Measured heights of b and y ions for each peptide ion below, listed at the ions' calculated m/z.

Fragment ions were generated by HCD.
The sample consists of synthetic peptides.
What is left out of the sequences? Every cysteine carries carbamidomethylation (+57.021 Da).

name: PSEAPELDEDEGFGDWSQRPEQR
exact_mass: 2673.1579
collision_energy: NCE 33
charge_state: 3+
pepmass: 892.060
mzs: [175.119,185.092,303.178,314.135,385.172,529.273,543.776,611.267,731.845,796.366,853.880,918.401,975.914,1032.456,1086.544,1096.978,1145.504,1181.023,1245.544,1289.060]
intensities: [10,24,14,34,29,10,22,3,17,29,10,26,17,21,16,10,100,17,12,18]
annotation: ["y(1)","b(2)","y(2)","b(3)","b(4)","y(4)","y(8)^2+","b(6)","y(12)^2+","y(13)^2+","y(14)^2+","y(15)^2+","y(16)^2+","y(17)^2+","y(8)","y(18)^2+","y(19)^2+","y(20)^2+","y(21)^2+","y(22)^2+"]

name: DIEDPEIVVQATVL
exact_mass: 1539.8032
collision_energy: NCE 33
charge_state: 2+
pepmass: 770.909
mzs: [132.102,229.118,231.170,332.218,358.161,403.255,473.188,531.314,570.241,699.283,812.367,911.436,1010.504,1138.563,1209.600]
intensities: [6,100,32,3,24,3,32,3,9,25,53,58,20,6,6]
annotation: ["y(1)","b(2)","y(2)","y(3)","b(3)","y(4)","b(4)","y(5)","b(5)","b(6)","b(7)","b(8)","b(9)","b(10)","b(11)"]

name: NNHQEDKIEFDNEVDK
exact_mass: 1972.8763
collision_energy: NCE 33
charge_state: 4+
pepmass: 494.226
mzs: [147.113,181.108,229.093,262.140,361.208,366.152,433.691,433.698,490.251,494.211,494.232,498.219,554.755,554.761,582.604,604.294,623.253,628.289,685.802,719.321,738.280,742.824,866.375,866.389,995.432,1108.502,1108.516]
intensities: [78,3,2,100,61,10,4,4,20,6,8,2,10,10,2,20,7,6,8,14,18,3,13,13,9,4,4]
annotation: ["y(1)","y(3)^2+","b(2)","y(2)","y(3)","b(3)","b(7)^2+","y(7)^2+","y(4)","b(4)","y(12)^3+","y(8)^2+","b(9)^2+","y(9)^2+","y(14)^3+","y(5)","b(5)","b(10)^2+","b(11)^2+","y(6)","b(6)","b(12)^2+","b(7)","y(7)","y(8)","b(9)","y(9)"]

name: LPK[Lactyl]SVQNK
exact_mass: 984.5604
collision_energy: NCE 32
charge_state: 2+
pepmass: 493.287
mzs: [147.113,211.144,261.156,299.184,388.219,389.214,411.260,420.235,436.745,488.283,498.292,575.315,597.361,725.419,775.431,839.462,872.484]
intensities: [8,3,9,1,4,3,5,1,100,2,2,16,2,2,14,1,14]
annotation: ["y(1)","b(2)","y(2)","b(5)^2+","y(6)^2+","y(3)","b(3)","b(7)^2+","y(7)^2+","y(4)","b(4)","y(5)","b(5)","b(6)","y(6)","b(7)","y(7)"]

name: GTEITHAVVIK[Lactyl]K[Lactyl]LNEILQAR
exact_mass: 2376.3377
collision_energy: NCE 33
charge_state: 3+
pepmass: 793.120
mzs: [159.076,175.119,246.156,288.119,365.216,374.215,401.203,405.211,487.299,511.287,578.838,600.383,639.310,678.896,710.347,711.404,729.425,809.415,824.967,843.468,889.488,908.484,938.554,956.552,1021.568,1156.668,1221.684,1356.785,1421.800,1469.869,1534.884]
intensities: [2,19,16,2,1,26,1,1,37,1,1,32,7,3,28,6,29,47,1,100,4,53,2,65,40,40,35,14,12,2,5]
annotation: ["b(2)","y(1)","y(2)","b(3)","y(6)^2+","y(3)","b(4)","b(8)^2+","y(4)","b(10)^2+","y(9)^2+","y(5)","b(6)","y(10)^2+","b(7)","b(12)^2+","y(6)","b(8)","b(14)^2+","y(7)","b(15)^2+","b(9)","y(15)^2+","y(8)","b(10)","y(9)","b(11)","y(10)","b(12)","y(11)","b(13)"]

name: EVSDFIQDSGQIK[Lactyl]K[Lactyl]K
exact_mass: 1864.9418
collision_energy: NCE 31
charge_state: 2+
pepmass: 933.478
mzs: [147.113,229.118,316.150,347.229,431.177,524.288,547.345,578.246,588.317,660.429,691.330,775.907,788.488,845.509,932.541,1021.447,1047.568,1175.627,1288.711,1435.779,1550.806,1637.838]
intensities: [38,39,18,89,42,1,100,49,8,24,13,1,8,43,52,2,60,73,54,10,3,10]
annotation: ["y(1)","b(2)","b(3)","y(2)","b(4)","y(8)^2+","y(3)","b(5)","y(9)^2+","y(4)","b(6)","y(12)^2+","y(5)","y(6)","y(7)","b(9)","y(8)","y(9)","y(10)","y(11)","y(12)","y(13)"]

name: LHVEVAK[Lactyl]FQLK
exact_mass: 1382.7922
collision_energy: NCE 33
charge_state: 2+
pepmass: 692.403
mzs: [147.113,251.150,260.197,325.187,350.219,388.255,425.245,479.261,535.324,562.809,578.330,619.351,635.861,649.367,735.440,806.477,849.483,905.545,996.551,1034.588,1124.610,1133.656,1270.715]
intensities: [10,100,8,3,30,7,2,11,19,1,5,1,24,5,11,20,9,16,4,42,5,62,1]
annotation: ["y(1)","b(2)","y(2)","b(6)^2+","b(3)","y(3)","b(7)^2+","b(4)","y(4)","b(9)^2+","b(5)","b(10)^2+","y(10)^2+","b(6)","y(5)","y(6)","b(7)","y(7)","b(8)","y(8)","b(9)","y(9)","y(10)"]

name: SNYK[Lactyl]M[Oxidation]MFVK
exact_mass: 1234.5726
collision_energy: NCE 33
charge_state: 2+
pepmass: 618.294
mzs: [147.113,202.082,246.181,365.146,393.250,517.756,524.290,671.326,871.442,1034.505]
intensities: [100,83,30,13,29,18,32,59,68,66]
annotation: ["y(1)","b(2)","y(2)","b(3)","y(3)","y(7)^2+","y(4)","y(5)","y(6)","y(7)"]